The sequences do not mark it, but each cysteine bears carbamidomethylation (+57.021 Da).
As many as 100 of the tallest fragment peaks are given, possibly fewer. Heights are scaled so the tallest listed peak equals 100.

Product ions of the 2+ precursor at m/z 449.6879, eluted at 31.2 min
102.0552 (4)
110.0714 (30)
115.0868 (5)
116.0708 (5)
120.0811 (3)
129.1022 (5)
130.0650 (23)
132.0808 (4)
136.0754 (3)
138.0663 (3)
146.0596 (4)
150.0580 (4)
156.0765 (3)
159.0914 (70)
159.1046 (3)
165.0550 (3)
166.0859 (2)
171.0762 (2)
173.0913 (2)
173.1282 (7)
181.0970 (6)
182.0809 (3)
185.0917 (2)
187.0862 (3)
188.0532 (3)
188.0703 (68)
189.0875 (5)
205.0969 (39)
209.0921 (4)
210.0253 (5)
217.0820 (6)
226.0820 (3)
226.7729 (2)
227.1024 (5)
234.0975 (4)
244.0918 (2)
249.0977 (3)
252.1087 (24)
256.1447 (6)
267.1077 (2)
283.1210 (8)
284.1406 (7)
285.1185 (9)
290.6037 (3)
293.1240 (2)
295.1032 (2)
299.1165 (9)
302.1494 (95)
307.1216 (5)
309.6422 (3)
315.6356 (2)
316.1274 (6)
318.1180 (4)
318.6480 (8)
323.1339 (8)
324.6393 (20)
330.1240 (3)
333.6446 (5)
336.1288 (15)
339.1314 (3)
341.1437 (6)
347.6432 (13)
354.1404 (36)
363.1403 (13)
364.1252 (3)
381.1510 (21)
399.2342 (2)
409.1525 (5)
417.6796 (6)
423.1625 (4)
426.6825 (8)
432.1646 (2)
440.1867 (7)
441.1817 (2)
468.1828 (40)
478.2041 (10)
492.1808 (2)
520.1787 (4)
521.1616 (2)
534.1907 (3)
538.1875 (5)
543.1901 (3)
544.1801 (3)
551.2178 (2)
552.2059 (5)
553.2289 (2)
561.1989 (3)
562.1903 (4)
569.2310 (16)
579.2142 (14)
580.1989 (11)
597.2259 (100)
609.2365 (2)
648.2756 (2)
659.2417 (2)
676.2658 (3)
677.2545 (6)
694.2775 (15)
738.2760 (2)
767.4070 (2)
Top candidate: SEHNEPW
Posterior probability: 99%
Monoisotopic mass: 897.3617 Da; Mass error: -0.5 ppm; Explained intensity: 66%; Protein: Ganglioside-induced differentiation-associated protein 1 (GDAP1, Q8TB36); Species: Homo sapiens; Precursor neutral mass: 897.361 Da
Interpreted peaks: 597.2259 [b5], 302.1494 [y2], 159.0914 [W immonium], 468.1828 [b4], 205.0969 [y1], 354.1404 [b3], 110.0714 [H immonium], 252.1087 [internal HN], 381.1510 [internal EHN], 569.2310 [a5], 336.1288 [b3-H2O], 694.2775 [b6], 579.2142 [b5-H2O], 363.1403 [internal EHN-H2O], 347.6432 [b6^2], 580.1989 [b5-NH3], 478.2041 [internal HNEP], 299.1165 [b5^2], 323.1339 [internal NEP-H2O], 284.1406 [y2-H2O], 440.1867 [a4], 341.1437 [internal NEP], 677.2545 [b6-NH3], 217.0820 [b2], 189.0875 [a2], 227.1024 [internal EP], 209.0921 [internal EP-H2O], 102.0552 [E immonium], 339.1314 [b6-NH3^2], 187.0862 [y1-H2O], 676.2658 [b6-H2O], 290.6037 [b5-NH3^2], 249.0977 [internal EH-H2O], 226.0820 [b4-NH3^2], 244.0918 [internal NE], 267.1077 [internal EH]

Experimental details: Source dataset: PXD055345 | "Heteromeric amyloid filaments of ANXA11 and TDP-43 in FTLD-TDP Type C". Origin (species): Homo sapiens. Sample details: material: prefrontal cortex, sarkosyl-insoluble filament extract; clinical group: FTLD-TDP type C; extract: sarkosyl-insoluble, chymotrypsin digest; fraction: 1. Cleaved with chymotrypsin. Precursors were fragmented using HCD; instrument: Q Exactive Plus.